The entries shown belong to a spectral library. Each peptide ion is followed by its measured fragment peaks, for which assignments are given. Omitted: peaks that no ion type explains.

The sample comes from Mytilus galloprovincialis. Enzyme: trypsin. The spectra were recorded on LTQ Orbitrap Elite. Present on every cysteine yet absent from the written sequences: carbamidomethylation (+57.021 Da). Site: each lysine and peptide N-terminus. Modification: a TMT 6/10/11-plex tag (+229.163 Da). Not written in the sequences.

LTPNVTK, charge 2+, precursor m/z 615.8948
230.170:100% (cleaved tag),
311.170:4% (internal PNV),
313.151:3% (internal TPN),
315.259:32% (a1+),
343.254:44% (b1+),
376.275:24% (y1+),
416.308:8% (a2+),
444.301:23% (b2+),
477.323:20% (y2+),
576.392:11% (y3+),
627.399:3% (a4+),
655.398:8% (b4+),
690.434:14% (y4+),
726.471:11% (a5+),
754.468:10% (b5+),
787.486:73% (y5+),
855.514:3% (b6+),
888.543:17% (y6+)
Conf.: 0.90
Alternative assignments: ITPNVTK, probability 0.05

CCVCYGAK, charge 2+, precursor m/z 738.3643
136.076:7% (imm Y),
230.171:100% (cleaved tag),
362.206:23% (a1+),
376.276:19% (y1+),
390.201:29% (b1+),
447.313:7% (y2+),
504.336:38% (y3+),
522.237:17% (a2+),
550.233:45% (b2+),
621.306:24% (a3+),
649.301:21% (b3+),
667.400:26% (y4+),
809.331:34% (b4+),
827.430:32% (y5+),
926.490:17% (y6+),
944.397:16% (a5+),
972.391:20% (b5+),
1029.412:23% (b6+),
1086.534:14% (y7+)
Conf.: 0.99

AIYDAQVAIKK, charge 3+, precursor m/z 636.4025
101.071:6% (imm Q),
136.075:14% (imm Y),
230.170:100% (cleaved tag),
273.212:14% (a1+),
301.207:38% (b1+),
376.275:29% (y1+),
386.295:10% (a2+),
414.291:34% (b2+),
577.352:11% (b3+),
692.380:72% (b4+),
733.532:12% (y2+),
763.419:32% (b5+),
846.615:11% (y3+),
863.475:13% (a6+),
891.474:35% (b6+),
917.657:41% (y4+),
990.539:28% (b7+),
1016.720:8% (y5+),
1061.573:14% (b8+),
1144.782:16% (y6+),
1215.814:11% (y7+)
Conf.: 0.99

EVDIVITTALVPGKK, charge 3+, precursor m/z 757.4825
230.170:28% (cleaved tag),
376.275:9% (y1+),
573.308:21% (b3+),
686.392:46% (b4+),
785.461:78% (b5+),
887.607:100% (y4+),
898.545:18% (b6+),
986.670:11% (y5+)
Conf.: 0.99

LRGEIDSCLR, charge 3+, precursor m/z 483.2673
102.054:17% (imm E),
112.086:14% (imm R-NH3),
133.043:32% (imm C(cam)),
158.092:24% (y1-NH3+),
175.119:75% (y1+),
230.169:24% (cleaved tag),
271.176:20% (y2-NH3+),
288.201:12% (y2+),
343.253:17% (b1+),
448.234:7% (y3+),
535.264:93% (y4+),
539.350:29% (b3-NH3+),
650.291:100% (y5+),
668.391:67% (b4-NH3+),
763.375:34% (y6+),
913.521:10% (b6+),
949.442:58% (y8+),
1088.502:25% (y9-NH3+)
Conf.: 0.99